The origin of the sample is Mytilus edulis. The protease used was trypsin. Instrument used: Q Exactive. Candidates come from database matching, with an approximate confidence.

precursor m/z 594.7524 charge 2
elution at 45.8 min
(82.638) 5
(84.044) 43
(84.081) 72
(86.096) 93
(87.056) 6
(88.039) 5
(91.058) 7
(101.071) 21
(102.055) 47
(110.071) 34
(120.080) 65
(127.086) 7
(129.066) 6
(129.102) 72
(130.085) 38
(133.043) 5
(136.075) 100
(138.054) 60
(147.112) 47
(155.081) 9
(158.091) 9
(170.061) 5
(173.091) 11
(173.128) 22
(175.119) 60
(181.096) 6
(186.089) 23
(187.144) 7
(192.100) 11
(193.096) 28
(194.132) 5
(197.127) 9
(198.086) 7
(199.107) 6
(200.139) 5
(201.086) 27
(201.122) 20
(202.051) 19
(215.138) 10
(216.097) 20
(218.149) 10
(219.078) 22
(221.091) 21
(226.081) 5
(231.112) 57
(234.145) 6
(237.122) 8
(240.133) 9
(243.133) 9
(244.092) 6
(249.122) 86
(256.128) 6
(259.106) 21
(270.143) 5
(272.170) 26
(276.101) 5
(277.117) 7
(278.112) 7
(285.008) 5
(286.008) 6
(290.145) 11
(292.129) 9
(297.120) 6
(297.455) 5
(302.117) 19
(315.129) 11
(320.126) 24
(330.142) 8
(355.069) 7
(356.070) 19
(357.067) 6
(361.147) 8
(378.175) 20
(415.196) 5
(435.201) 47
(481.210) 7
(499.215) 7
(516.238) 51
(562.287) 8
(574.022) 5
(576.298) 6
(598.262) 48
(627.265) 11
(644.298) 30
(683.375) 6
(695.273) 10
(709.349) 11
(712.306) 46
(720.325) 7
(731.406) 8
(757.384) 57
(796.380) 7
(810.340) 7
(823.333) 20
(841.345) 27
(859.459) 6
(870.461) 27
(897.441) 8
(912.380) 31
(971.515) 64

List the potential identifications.
EFAENYGC[Carbamidomethyl]AK (confidence 0.99)

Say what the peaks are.
immonium E-18 = 84.044 | immonium K-17 = 84.081 | immonium N = 87.056 | a1 = 102.055 | immonium F = 120.080 | y1-18 = 129.102 | y1-17 = 130.085 | immonium C(cam) = 133.043 | immonium Y = 136.075 | y1 = 147.112 | y2-18 = 200.139 | y2-17 = 201.122 | y2 = 218.149 | a2 = 249.122 | b2-18 = 259.106 | b2 = 277.117 | AEN-18 internal = 297.120 | AEN internal = 315.129 | b3-18 = 330.142 | y3 = 378.175 | y4 = 435.201 | y5 = 598.262 | y6-17 = 695.273 | y6 = 712.306 | y7-18 = 823.333 | y7 = 841.345 | y8 = 912.380

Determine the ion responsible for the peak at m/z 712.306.
The peak at m/z 712.306 is assigned to y6, which represents the last 6 residues (NYGCAK), charge 1+.

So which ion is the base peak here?
That's immonium Y at m/z 136.075, in other words the immonium ion of tyrosine.